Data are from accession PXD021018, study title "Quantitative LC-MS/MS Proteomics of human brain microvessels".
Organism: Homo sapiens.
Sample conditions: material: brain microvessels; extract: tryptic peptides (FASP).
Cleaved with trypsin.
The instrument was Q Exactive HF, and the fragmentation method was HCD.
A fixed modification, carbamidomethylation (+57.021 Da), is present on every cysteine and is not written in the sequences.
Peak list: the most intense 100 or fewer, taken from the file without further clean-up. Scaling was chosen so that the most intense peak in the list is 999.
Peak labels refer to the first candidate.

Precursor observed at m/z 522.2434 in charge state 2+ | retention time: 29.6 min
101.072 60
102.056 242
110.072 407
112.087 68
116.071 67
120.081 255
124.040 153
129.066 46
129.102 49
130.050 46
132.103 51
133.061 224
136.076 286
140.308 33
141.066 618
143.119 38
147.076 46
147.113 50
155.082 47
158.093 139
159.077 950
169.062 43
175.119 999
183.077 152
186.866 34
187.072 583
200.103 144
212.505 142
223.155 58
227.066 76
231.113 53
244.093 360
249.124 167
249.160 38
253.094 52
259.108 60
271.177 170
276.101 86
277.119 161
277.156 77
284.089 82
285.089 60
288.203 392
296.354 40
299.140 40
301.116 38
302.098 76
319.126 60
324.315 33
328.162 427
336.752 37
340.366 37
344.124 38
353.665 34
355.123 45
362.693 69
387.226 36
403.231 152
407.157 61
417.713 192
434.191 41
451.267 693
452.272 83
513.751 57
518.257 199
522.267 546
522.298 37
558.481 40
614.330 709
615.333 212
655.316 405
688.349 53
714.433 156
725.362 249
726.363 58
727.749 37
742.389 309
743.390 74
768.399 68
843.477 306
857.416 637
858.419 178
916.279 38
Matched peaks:
- y1 +R, 175.119
- y2 +L, 288.203
- y3 +Y, 451.267
- y4 +Y, 614.330
- y5 +Q, 742.389
- y6 +D, 857.416
- b2 +GE, 187.072
- b3 +D, 302.098
- y1-NH3, 158.093
- y2-NH3, 271.177
- y5-NH3, 725.362
- b2-H2O, 169.062
- b3-H2O, 284.089
- a2, 159.077
- DQ internal, 244.093
- YL-CO internal, 249.160
- YL internal, 277.156
- DQY internal, 407.157
- imm(Q), 101.072
- imm(E), 102.056
- imm(R-NH3), 112.087
- imm(Y), 136.076
- y3 M+1, 452.272
- y4 M+1, 615.333
- y5-NH3 M+1, 726.363
- y5 M+1, 743.390
- y6 M+1, 858.419
Matches:
  GEDQYYLR, 99%
PTMs: none | Theoretical neutral mass: 1042.4720 Da | Error: +0.3 ppm | Intensity explained: 54% | Bond coverage: 6 of 7 | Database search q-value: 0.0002 | Cleavage: one end was not made by the enzyme | Residues whose order the peaks leave open: G1-E2